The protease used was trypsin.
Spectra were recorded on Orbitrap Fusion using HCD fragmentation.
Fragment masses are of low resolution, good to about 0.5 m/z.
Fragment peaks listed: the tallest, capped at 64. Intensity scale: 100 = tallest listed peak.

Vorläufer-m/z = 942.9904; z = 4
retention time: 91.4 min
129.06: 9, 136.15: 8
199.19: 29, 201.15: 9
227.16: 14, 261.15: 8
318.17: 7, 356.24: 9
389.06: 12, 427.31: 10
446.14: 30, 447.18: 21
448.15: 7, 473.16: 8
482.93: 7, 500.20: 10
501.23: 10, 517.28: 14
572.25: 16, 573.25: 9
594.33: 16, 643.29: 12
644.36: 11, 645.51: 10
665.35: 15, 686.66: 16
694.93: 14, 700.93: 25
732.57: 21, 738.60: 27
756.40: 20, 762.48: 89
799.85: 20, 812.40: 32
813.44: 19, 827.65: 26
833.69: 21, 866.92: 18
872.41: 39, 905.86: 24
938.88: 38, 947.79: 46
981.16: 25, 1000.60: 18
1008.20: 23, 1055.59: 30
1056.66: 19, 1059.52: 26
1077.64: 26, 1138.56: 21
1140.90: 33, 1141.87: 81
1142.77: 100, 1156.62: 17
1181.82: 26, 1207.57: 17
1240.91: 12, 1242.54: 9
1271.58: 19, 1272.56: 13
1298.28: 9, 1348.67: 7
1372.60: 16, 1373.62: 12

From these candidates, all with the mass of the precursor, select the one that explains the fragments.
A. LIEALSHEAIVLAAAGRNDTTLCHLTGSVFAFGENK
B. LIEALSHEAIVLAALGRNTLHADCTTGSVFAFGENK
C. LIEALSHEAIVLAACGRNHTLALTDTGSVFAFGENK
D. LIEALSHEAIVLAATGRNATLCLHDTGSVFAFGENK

Candidate C. A count of matched b and y ions gives 23 for A, 21 for B, 29 for C and 23 for D.

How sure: 0.99
Annotated peaks:
* 129.06 = y1-H2O+
* 199.19 = a2+
* 227.16 = b2+
* 261.15 = y2+
* 356.24 = b3+
* 427.31 = b4+
* 482.93 = b9++
* 594.33 = y5+
* 665.35 = y6+
* 700.93 = b20+++
* 738.60 = b21+++
* 762.48 = b22+++
* 812.40 = y7+
* 813.44 = y7+ M+1
* 827.65 = y24+++ or b24-H2O+++
* 833.69 = b24+++
* 938.88 = p-H2O++++
* 1055.59 = y10+
* 1056.66 = y10+ M+1
* 1059.52 = b10-H2O+ or b31+++
* 1077.64 = b10+
* 1138.56 = y11-H2O+ or y33+++
* 1142.77 = b22++
* 1156.62 = y11+
* 1181.82 = y34+++
* 1240.91 = y24++ or b24-H2O++
* 1271.58 = y12+
* 1272.56 = y12+ M+1
* 1298.28 = b25-H2O++
* 1348.67 = b26-H2O++
* 1372.60 = y13+
* 1373.62 = y13+ M+1